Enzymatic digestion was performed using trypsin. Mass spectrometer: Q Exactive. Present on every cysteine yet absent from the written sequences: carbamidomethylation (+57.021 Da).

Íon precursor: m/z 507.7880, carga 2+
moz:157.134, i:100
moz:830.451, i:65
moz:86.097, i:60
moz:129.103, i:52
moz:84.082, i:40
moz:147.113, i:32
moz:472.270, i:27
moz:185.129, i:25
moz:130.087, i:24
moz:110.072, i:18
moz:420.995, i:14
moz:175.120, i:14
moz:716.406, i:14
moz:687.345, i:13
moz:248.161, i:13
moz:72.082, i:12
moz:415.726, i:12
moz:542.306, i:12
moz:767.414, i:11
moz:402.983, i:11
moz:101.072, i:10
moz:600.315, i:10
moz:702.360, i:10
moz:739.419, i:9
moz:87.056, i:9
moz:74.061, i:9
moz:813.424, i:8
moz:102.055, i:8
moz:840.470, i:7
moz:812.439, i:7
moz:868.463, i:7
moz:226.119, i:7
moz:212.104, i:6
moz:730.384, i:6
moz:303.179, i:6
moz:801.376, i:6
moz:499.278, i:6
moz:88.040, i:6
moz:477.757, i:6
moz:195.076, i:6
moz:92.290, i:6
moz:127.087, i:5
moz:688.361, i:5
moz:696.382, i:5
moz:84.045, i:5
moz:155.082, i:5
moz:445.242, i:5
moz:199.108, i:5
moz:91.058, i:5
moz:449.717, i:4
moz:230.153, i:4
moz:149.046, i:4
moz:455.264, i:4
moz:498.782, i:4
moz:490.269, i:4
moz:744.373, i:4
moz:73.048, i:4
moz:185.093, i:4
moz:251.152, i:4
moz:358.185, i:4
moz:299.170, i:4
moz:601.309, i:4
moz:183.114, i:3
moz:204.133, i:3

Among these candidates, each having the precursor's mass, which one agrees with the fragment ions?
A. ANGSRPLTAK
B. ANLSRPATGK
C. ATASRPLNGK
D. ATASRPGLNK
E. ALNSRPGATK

Option E. The b and y ions that match come to 4 for A, 7 for B, 4 for C, 3 for D and 12 for E.

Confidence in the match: 99%
What each peak is: 147.113 is y1, 248.161 is y2, 716.406 is y7, 830.451 is y8, 415.726 is y8^2, 472.270 is y9^2, 185.129 is b2, 299.170 is b3, 542.306 is b5, 696.382 is b7, 767.414 is b8, 868.463 is b9, 129.103 is y1-H2O, 130.087 is y1-NH3, 230.153 is y2-H2O, 455.264 is y5-H2O, 812.439 is y8-H2O, 813.424 is y8-NH3, 157.134 is a2, 739.419 is a8, 840.470 is a9, 498.782 is prec-H2O^2, 499.278 is prec-NH3^2, 127.087 is PG-CO internal, 155.082 is PG internal, 226.119 is PGA internal, 358.185 is NSR internal, 74.061 is imm(T), 84.082 is imm(K-NH3), 86.097 is imm(L/I), 87.056 is imm(N)